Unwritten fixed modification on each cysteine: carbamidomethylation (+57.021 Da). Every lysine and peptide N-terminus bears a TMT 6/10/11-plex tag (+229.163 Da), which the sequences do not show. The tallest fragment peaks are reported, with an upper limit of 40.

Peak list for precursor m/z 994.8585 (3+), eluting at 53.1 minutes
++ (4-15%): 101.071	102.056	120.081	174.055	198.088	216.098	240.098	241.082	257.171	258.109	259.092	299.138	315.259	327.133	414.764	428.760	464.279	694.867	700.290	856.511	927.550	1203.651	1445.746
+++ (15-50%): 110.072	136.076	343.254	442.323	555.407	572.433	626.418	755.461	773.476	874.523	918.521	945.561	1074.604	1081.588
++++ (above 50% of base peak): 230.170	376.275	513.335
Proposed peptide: LVLW[Dioxidation]TAEEQGGIGASQYYELHK (highly likely)
Chemical formula: C130[13C]8H210N30[15N]2O41
Explained intensity: 89%
Bond coverage: 15 of 21
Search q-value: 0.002
Interpreted peaks:
imm. Q	101.07
imm. E	102.06
imm. H	110.07
imm. Y	136.08
int(SQ-H2O)	198.09
int(SQ)	216.10
tag ion	230.17
int(EQ-H2O)	240.10
int(EE-H2O)	241.08
y2^2	257.17
int(EQ)	258.11
int(EE)	259.09
int(YY-CO)	299.14
a1	315.26
int(YY)	327.13
b1	343.25
y1	376.28
b2	442.32
y2	513.34
b3	555.41
y3	626.42
y4	755.46
b4	773.48
b5-H2O	856.51
b5	874.52
y5	918.52
b6-H2O	927.55
b6	945.56
b7	1074.60
y6	1081.59
b8	1203.65
b11	1445.75

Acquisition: The sample was sourced from Mus musculus. Conditions of this sample: strain: C57BL/6 background; material: tibialis anterior muscle; health: mixed: healthy and Duchenne muscular dystrophy models; multiplexed genotypes: wild type, mdx, mdx52 (3 mice each); fraction: IEF fraction 68. Digestion: trypsin. Mass spectrometer: Q Exactive. Fragmentation method: HCD.